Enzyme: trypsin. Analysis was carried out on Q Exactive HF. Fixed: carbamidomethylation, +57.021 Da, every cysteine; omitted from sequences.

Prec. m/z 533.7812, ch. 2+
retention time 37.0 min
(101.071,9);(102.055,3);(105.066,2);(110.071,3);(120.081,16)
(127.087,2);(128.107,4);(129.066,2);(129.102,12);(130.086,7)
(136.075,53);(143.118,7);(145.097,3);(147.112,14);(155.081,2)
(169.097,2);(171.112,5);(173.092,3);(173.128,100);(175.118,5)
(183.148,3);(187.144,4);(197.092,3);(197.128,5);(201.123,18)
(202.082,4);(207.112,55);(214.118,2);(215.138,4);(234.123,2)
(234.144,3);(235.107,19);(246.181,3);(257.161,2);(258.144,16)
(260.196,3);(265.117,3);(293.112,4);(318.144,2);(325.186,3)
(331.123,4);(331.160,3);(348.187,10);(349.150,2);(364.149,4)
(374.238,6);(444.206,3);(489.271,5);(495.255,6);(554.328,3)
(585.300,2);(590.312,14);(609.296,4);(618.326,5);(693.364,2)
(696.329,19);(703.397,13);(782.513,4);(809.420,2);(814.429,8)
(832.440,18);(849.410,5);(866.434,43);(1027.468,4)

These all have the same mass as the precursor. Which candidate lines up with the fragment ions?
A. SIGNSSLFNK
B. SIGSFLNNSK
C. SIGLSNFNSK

Pick C, SIGLSNFNSK.

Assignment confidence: confident, 99%
Identified fragments: y1+ +K at 147.112, y2+ +S at 234.144, y3+ +N at 348.187, y4+ +F at 495.255, y5+ +N at 609.296, y6+ +S at 696.329, y7+ +L at 809.420, y8+ +G at 866.434, b2+ +SI at 201.123, b3+ +G at 258.144, y1-H2O+ at 129.102, y1-NH3+ at 130.086, y3-NH3+ at 331.160, y8-NH3+ at 849.410, a2+ at 173.128, internal-IG-CO at 143.118, internal-IG at 171.112, internal-SN at 202.082, internal-SNF at 349.150, immonium F at 120.081